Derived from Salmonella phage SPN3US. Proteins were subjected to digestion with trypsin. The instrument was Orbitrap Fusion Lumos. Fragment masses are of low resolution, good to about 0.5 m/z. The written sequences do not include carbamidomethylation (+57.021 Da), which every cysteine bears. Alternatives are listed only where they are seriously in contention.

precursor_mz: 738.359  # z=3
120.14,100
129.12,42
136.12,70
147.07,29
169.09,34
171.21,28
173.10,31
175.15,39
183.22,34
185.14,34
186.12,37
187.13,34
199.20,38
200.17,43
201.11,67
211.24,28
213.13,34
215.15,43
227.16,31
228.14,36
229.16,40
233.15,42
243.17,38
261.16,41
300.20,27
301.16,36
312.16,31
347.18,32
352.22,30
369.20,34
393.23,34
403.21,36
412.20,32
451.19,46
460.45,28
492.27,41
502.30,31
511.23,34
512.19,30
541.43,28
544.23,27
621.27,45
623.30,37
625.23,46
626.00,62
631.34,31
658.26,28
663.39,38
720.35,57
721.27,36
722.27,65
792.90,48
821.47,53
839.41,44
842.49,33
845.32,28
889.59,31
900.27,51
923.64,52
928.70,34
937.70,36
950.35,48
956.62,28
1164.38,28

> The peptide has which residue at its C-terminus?
Lysine, K.

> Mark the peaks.
  722.27 y6
  821.47 y7
  950.35 y8
  451.19 b4
  621.27 y5
  215.15 b2
  492.27 y4
  663.39 b6
  228.14 y2-18
  393.23 y3
  352.22 b3
  147.07 y1
  1164.38 b11
  460.45 b9^2+

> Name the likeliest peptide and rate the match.
DVHVPDIGSDEVEVTEVM(ox)VK (near certain, 99%)